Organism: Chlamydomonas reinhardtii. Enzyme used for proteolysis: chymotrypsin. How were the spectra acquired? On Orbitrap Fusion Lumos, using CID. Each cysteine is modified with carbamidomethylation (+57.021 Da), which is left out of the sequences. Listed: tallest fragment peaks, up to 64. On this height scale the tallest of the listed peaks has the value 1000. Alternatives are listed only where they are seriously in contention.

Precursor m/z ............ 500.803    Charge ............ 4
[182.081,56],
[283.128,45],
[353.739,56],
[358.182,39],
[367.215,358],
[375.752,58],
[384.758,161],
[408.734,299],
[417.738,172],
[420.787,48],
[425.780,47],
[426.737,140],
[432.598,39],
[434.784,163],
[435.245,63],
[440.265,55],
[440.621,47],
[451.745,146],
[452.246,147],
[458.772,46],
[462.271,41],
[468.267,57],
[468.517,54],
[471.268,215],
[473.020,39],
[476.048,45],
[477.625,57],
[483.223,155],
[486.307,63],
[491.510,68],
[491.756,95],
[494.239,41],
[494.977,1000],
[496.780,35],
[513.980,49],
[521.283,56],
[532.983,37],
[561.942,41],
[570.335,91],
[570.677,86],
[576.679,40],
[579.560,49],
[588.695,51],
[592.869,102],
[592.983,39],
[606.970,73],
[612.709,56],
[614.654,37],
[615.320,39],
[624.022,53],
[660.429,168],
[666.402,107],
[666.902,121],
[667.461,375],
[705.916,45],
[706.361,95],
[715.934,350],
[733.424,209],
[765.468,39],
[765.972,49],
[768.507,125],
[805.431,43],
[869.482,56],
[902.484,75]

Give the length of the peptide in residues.
Residue count: 17.

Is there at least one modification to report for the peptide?
No, none to report.

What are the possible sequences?
RSNLVVFPRNVKKPKAF [0.99]

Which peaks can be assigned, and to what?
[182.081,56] [n/a],
[283.128,45] [n/a],
[353.739,56] [n/a],
[358.182,39] [b(3)],
[367.215,358] [n/a],
[375.752,58] [n/a],
[384.758,161] [n/a],
[408.734,299] [n/a],
[417.738,172] [n/a],
[420.787,48] [n/a],
[425.780,47] [n/a],
[426.737,140] [n/a],
[432.598,39] [n/a],
[434.784,163] [n/a],
[435.245,63] [n/a],
[440.265,55] [n/a],
[440.621,47] [n/a],
[451.745,146] [n/a],
[452.246,147] [n/a],
[458.772,46] [n/a],
[462.271,41] [y(4)],
[468.267,57] [n/a],
[468.517,54] [n/a],
[471.268,215] [b(4)],
[473.020,39] [n/a],
[476.048,45] [n/a],
[477.625,57] [y(12)(3+)],
[483.223,155] [n/a],
[486.307,63] [n/a],
[491.510,68] [n/a],
[491.756,95] [n/a],
[494.239,41] [n/a],
[494.977,1000] [n/a],
[496.780,35] [n/a],
[513.980,49] [n/a],
[521.283,56] [n/a],
[532.983,37] [n/a],
[561.942,41] [n/a],
[570.335,91] [b(5)],
[570.677,86] [n/a],
[576.679,40] [n/a],
[579.560,49] [n/a],
[588.695,51] [b(15)(3+)],
[592.869,102] [y(10)(2+)],
[592.983,39] [n/a],
[606.970,73] [n/a],
[612.709,56] [n/a],
[614.654,37] [n/a],
[615.320,39] [n/a],
[624.022,53] [n/a],
[660.429,168] [n/a],
[666.402,107] [y(11)(2+)],
[666.902,121] [y(11)(2+) iso1],
[667.461,375] [n/a],
[705.916,45] [b(12)(2+)],
[706.361,95] [n/a],
[715.934,350] [y(12)(2+)],
[733.424,209] [n/a],
[765.468,39] [y(13)(2+)],
[765.972,49] [y(13)(2+) iso1],
[768.507,125] [n/a],
[805.431,43] [n/a],
[869.482,56] [n/a],
[902.484,75] [n/a]